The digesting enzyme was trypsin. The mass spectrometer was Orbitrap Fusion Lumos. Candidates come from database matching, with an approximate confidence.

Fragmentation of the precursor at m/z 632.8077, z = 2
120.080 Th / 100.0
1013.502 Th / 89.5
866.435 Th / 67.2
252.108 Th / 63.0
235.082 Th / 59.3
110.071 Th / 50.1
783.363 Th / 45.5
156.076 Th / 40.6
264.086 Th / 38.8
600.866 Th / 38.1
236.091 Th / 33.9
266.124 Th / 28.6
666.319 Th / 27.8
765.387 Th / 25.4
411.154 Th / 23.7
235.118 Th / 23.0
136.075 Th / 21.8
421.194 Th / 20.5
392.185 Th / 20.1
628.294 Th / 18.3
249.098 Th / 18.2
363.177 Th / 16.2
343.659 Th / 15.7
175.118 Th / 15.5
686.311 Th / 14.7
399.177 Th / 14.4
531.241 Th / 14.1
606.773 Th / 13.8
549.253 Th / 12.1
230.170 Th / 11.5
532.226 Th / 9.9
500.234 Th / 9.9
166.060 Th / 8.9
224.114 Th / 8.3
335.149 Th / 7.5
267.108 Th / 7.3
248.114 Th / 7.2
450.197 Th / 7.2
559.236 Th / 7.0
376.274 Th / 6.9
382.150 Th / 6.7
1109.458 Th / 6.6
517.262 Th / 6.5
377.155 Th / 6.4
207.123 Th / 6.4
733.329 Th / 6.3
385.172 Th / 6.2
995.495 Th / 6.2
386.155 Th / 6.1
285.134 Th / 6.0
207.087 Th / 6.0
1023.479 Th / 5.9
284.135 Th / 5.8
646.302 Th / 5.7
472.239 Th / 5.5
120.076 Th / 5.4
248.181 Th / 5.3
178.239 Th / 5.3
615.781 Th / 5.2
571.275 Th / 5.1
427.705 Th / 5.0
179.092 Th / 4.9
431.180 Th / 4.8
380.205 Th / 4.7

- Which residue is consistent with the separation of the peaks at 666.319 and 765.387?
  Here the gap is 99.068, a match for valine (V) with its residue mass of 99.068.

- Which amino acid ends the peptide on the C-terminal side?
  Arginine (R)

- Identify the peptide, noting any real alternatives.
  NHFTVAQYER
Certainty: confident, 99%

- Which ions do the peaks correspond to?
    110.071 imm H
  120.080 imm F
  136.075 imm Y
  175.118 y1
  224.114 a2
  235.082 b2-NH3
  252.108 b2
  285.134 internal HF
  382.150 b3-NH3
  399.177 b3
  450.197 y3-NH3
  666.319 y5
  765.387 y6
  866.435 y7
  995.495 y8-H2O
  1013.502 y8

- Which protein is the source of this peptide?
  Sulfotransferase (LOC101086557, A0ABI7X3L8), residues 266 to 275.

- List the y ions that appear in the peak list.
  y1, y5, y6, y7 and y8.

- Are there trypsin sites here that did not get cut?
  None.

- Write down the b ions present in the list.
  b2 and b3.